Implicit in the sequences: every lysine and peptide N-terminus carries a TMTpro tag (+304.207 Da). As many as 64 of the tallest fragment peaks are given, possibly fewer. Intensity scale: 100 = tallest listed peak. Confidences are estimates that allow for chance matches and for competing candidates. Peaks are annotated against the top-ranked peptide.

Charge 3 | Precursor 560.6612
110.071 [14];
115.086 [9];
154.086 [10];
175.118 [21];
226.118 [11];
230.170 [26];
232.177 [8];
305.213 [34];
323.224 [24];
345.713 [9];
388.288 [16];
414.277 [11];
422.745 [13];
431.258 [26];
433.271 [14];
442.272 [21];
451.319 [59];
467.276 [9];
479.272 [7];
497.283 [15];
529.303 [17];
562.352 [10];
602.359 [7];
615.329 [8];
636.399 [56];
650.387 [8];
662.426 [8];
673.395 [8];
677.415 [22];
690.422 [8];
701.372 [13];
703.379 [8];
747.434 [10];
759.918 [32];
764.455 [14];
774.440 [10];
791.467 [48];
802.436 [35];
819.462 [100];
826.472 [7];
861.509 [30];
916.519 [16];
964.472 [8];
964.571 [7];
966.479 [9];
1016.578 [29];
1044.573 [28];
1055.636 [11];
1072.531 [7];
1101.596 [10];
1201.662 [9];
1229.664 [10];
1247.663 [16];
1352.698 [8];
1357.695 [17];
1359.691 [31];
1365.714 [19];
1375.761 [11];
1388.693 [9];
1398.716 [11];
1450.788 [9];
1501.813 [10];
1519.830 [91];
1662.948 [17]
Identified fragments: 451.319 is y1, 636.399 is y3, 764.455 is y4, 861.509 is y5, 431.258 is y5^2+, 690.422 is b4, 345.713 is b4^2+, 819.462 is b5, 916.519 is b6, 1044.573 is b7, 1101.596 is b8, 1229.664 is b9, 615.329 is b9^2+, 562.352 is y2-NH3, 747.434 is y4-NH3, 422.745 is y5-NH3^2+, 602.359 is b3-NH3, 673.395 is b4-NH3, 802.436 is b5-NH3, 662.426 is a4, 791.467 is a5, 1016.578 is a7, 1201.662 is a9, 305.213 is whole tag
Candidate: RGTAEPQGQK
Confidence in the match: 99%
Modifications: only the fixed ones; Elemental formula: C59[13C]14H124N18[15N]4O22; Theoretical neutral mass: 1678.9612 Da; Share of listed intensity explained: 48%; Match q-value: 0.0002; Taxon: Mus musculus; Neutral mass: 1678.962 Da; Residues the ladder does not order: R1-A4

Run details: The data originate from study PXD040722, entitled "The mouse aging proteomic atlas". Sample species: Mus musculus. Conditions of this sample: strain: C57BL/6J; genotype: wild type; mixed in run: ages 6, 15, 24 and 30 months. The protease here was trypsin. Spectra were acquired on Orbitrap Fusion Lumos.